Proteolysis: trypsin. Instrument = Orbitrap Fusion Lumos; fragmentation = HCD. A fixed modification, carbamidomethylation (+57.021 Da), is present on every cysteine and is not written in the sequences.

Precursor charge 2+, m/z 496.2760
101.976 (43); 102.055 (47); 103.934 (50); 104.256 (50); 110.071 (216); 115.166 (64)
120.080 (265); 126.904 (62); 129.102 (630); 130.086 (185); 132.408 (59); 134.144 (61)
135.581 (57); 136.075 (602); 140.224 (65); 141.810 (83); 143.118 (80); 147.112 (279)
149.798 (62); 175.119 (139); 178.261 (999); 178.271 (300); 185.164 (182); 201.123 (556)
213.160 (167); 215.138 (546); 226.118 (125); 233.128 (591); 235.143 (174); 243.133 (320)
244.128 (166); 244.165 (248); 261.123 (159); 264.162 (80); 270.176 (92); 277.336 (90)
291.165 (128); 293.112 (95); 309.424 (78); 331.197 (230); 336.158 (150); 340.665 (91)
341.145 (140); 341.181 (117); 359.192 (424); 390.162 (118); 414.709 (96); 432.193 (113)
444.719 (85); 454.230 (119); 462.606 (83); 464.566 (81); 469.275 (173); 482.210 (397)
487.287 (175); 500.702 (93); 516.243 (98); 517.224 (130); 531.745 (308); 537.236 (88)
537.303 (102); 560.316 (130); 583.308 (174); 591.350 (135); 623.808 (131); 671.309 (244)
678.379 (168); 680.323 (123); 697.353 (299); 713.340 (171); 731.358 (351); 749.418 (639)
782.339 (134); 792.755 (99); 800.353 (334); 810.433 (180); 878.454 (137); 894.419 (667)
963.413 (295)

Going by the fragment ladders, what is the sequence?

The precursor m/z of 496.2760 at charge 2+ translates to a neutral mass of 990.537 Da.

The y ladder begins at 19.018 (water plus a proton) and is read from the C-terminus:
y1 147.112: +128.094 = K
y2 244.165: +97.053 = P
y3 331.197: +87.032 = S
y5 591.350: +260.153 = possibly F + L/I
y6 678.379: +87.029 = S
y7 749.418: +71.039 = A
y8 878.454: +129.036 = E
Beyond the last y ion, up to the whole peptide (MH+): 113.09 = L/I

Sequence with mass gaps: LEAS{260.153}SPK. Mass does not tell L from I, so L stands for either.

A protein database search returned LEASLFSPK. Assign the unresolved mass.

260.153 Da is LF, whose residues add up to 260.152.
Calculated mass 990.539 Da; observed 990.537 Da.

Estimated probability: 0.99
Peak annotations: 749.418 y7+, 129.102 y1-H2O+, 215.138 a2+, 243.133 b2+, 147.112 y1+, 120.080 imm(F), 244.165 y2+, 331.197 y3+, 130.086 y1-NH3+, 678.379 y6+, 878.454 y8+, 591.350 y5+, 102.055 imm(E)
Looks chimeric with: DIKPENLLVYEHQDGSK, charge 4, m/z 497.00; its peaks: 291.165 y3+, 583.308 b5+, 671.309 y6+, 697.353 b6+, 800.353 y7+, 810.433 b7+, 963.413 y8+